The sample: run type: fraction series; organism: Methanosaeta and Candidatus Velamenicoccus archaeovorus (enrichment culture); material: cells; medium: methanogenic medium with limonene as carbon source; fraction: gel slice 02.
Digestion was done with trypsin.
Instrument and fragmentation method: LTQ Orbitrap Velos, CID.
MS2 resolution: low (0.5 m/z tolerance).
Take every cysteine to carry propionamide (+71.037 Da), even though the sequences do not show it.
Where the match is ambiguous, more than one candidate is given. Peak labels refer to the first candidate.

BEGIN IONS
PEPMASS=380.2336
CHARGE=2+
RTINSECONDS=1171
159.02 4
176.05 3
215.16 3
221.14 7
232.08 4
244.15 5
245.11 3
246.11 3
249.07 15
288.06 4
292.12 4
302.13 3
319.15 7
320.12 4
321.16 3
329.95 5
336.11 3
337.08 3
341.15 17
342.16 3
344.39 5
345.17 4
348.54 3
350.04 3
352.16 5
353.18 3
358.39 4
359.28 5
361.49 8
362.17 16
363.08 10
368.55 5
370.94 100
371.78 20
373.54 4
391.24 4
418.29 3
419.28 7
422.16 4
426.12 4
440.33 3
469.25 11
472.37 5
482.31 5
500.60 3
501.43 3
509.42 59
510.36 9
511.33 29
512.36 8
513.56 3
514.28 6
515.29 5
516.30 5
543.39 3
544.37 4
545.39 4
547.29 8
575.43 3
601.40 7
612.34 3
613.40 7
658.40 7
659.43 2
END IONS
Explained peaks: 370.94 -> parent-H2O 2+, 341.15 -> y3-H2O, 658.40 -> y6, 613.40 -> b6, 601.40 -> y5, 514.28 -> b5, 359.28 -> y3, 472.37 -> y4, 288.06 -> b3, 159.02 -> b2, 659.43 -> y6 iso1
Candidate sequences:
  TGEIIVK (98%)
Mods: none; Chemical formula: C34H62N8O11; Bonds covered: 6 of 6; Precursor neutral mass: 758.453 Da; Order not shown by the fragments: none